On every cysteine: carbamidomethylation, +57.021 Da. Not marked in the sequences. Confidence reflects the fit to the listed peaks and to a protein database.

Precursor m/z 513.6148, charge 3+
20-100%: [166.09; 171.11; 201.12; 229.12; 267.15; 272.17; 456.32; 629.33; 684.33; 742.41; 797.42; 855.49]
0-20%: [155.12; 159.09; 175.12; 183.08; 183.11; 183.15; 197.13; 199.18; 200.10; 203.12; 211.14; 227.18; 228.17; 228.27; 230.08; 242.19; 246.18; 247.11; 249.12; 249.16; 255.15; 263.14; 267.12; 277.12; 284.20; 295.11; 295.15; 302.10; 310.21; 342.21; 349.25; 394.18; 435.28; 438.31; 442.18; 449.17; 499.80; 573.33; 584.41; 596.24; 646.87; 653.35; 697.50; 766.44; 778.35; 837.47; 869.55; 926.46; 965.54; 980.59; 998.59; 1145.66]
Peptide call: VM(+15.99)FFEGDIKPIVK [0.99]
Mods: oxidation on M2
Chemical formula: C73H115N15O19S
Theoretical neutral mass: 1537.8214 Da
Share of listed intensity explained: 29%
Bond coverage: 8 of 12
Source protein: Heparanase (A0A8R1WL61)
Location: 400-412
Species: Bombyx mori
Order not fixed by the main ion series: V1-M2, G6-D7, P10-I11, V12-K13
Marked peaks: 456.32 y4, 998.59 y9, 246.18 y2, 869.55 y8, 247.11 b2, 183.11 b2-CH4SO, 584.41 y5, 284.20 y5-NH3(2+), 310.21 internal PIV, 438.31 y4-H2O, 697.50 y6, 442.18 internal M(+15.99)FF, 449.17 internal FEGD, 1145.66 y10, 394.18 b3, 573.33 y10(2+), 349.25 y6(2+), 302.10 internal EGD, 228.17 y2-H2O, 435.28 y8(2+), 980.59 y9-H2O, 646.87 y11(2+), 499.80 y9(2+)

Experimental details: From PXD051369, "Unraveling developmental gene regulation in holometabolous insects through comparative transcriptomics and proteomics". Sample species: Bombyx mori. The sample: material: whole animal; time: egg, freshly laid (white); stage: egg. The proteins underwent trypsin digestion. How were the spectra acquired? On Orbitrap Exploris 480, using HCD.